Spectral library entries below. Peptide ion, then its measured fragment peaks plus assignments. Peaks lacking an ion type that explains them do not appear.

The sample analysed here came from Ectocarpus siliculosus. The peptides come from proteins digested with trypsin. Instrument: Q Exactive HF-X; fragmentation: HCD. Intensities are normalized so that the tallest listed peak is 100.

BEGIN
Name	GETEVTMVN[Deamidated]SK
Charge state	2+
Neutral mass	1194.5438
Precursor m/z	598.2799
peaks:
  84.045:15 (imm E-18)
  84.082:27 (imm K-17)
  102.056:18 (imm E)
  129.103:65 (y1-18)
  130.087:17 (y1-17)
  147.113:38 (y1)
  159.077:60 (a2)
  187.072:76 (b2)
  201.124:11 (internal VT)
  203.103:28 (internal ET-28)
  213.087:26 (internal ET-18)
  231.098:54 (internal ET)
  233.096:11 (internal TM)
  234.145:100 (y2)
  270.109:28 (b3-18)
  288.119:27 (b3)
  330.167:14 (internal TEV)
  349.172:76 (y3)
  399.152:25 (b4-18)
  417.162:11 (b4)
  447.192:10 (internal TMVN[Deamidated])
  448.242:36 (y4)
  579.283:20 (y5)
  680.331:64 (y6)
  779.398:57 (y7)
  908.440:18 (y8)
  1009.487:17 (y9)
END
Chance of being right: 0.99

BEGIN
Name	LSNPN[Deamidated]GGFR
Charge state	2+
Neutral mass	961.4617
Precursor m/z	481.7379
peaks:
  70.066:9 (imm P)
  86.097:53 (imm L/I)
  87.056:16 (imm N)
  120.081:8 (imm F)
  173.129:100 (a2)
  175.119:5 (y1)
  183.113:4 (b2-18)
  201.124:37 (b2)
  297.156:3 (b3-18)
  324.658:15 (y6(2+))
  379.207:2 (y3)
  436.230:9 (y4)
  551.258:9 (y5)
  648.306:22 (y6)
  849.380:3 (y8)
END
Chance of being right: 0.99

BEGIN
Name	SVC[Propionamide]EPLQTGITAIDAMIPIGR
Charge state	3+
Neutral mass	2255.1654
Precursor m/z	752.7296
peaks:
  159.113:22 (a2)
  175.119:9 (y1)
  183.149:8 (internal PL-28)
  187.108:16 (b2)
  211.144:6 (internal PL)
  229.119:6 (internal ID)
  300.156:7 (internal AID)
  304.097:15 (internal C[Propionamide]E)
  339.203:15 (internal PLQ)
  361.153:12 (b3)
  401.204:8 (internal TAID)
  425.255:10 (y4-17)
  442.277:100 (y4)
  490.194:12 (b4)
  555.362:31 (y5)
  686.404:39 (y6)
  700.329:6 (b6)
  757.440:41 (y7)
  828.389:10 (b7)
  872.465:80 (y8)
  929.440:6 (b8)
  985.550:32 (y9)
  1056.582:19 (y10)
  1099.558:9 (b10)
  1157.640:23 (y11)
END
Chance of being right: 0.90